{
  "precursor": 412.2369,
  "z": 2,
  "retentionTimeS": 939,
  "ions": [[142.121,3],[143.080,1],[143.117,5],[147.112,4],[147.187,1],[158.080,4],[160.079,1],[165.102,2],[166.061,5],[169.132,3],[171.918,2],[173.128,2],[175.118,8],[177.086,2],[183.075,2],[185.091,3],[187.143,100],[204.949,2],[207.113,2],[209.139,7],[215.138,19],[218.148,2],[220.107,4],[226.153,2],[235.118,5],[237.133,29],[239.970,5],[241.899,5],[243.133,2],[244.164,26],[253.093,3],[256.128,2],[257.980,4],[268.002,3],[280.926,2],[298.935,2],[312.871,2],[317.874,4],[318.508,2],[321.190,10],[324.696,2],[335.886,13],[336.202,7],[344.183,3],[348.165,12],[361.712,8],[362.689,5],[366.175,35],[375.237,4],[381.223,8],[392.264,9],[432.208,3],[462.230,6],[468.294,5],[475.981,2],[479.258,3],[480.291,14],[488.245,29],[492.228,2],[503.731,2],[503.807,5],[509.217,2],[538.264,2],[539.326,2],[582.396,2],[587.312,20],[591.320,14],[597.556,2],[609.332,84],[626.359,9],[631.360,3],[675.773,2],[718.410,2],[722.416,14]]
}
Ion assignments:
y1	147.112
a2	187.143
int VH-CO	209.139
b2	215.138
y2-H2O	226.153
int HP	235.118
int VH	237.133
int LE	243.133
y2	244.164
b3	344.183
int EVH-H2O	348.165
y6 2+	361.712
int EVH	366.175
y3	381.223
int LEVH	479.258
y4	480.291
y5-H2O	591.320
y5	609.332
y6	722.416
Interpretation: TLEVHPK, 0.99
PTMs: none | Mass error: -0.9 ppm | Matched intensity: 62% | Bond coverage: 6 of 6 | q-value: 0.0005 | Observed mass: 822.459 Da | Order not shown by the fragments: none

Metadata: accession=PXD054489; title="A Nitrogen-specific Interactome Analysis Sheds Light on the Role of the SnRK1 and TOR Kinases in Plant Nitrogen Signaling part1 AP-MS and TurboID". The sample material stems from Arabidopsis thaliana. The study maps nitrogen-dependent interactomes of the SnRK1 and TOR kinase complexes in Arabidopsis PSB-D cell suspension cultures. Bait fusions were analysed by GSrhino affinity purification or TurboID proximity labeling, in triplicate, under 48 h nitrogen starvation or after 1 mM KNO3 repletion (15 min or 1 h), with wild-type or GFP-TurboID negative controls. The sample: strain: PSB-D cell culture; material: cell suspension culture cells. Protease for the digest: trypsin. Spectrometer: Q Exactive.